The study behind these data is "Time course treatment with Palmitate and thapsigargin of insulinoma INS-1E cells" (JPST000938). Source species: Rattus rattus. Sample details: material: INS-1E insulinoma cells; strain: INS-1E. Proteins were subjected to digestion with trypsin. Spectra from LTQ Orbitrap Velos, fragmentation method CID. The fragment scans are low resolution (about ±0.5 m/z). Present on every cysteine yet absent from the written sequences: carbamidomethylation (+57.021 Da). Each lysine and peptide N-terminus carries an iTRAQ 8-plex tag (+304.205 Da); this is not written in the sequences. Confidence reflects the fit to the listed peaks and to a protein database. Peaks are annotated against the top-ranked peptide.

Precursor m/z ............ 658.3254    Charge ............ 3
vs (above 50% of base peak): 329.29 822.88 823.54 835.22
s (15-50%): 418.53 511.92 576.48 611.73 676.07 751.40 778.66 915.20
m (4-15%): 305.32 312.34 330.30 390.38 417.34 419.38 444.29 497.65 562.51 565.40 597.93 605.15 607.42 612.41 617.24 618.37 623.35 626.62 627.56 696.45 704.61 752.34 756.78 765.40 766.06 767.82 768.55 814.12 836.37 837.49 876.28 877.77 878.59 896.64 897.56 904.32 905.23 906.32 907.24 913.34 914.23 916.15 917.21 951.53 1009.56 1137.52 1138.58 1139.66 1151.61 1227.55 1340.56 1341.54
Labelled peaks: -
Peptide call: none found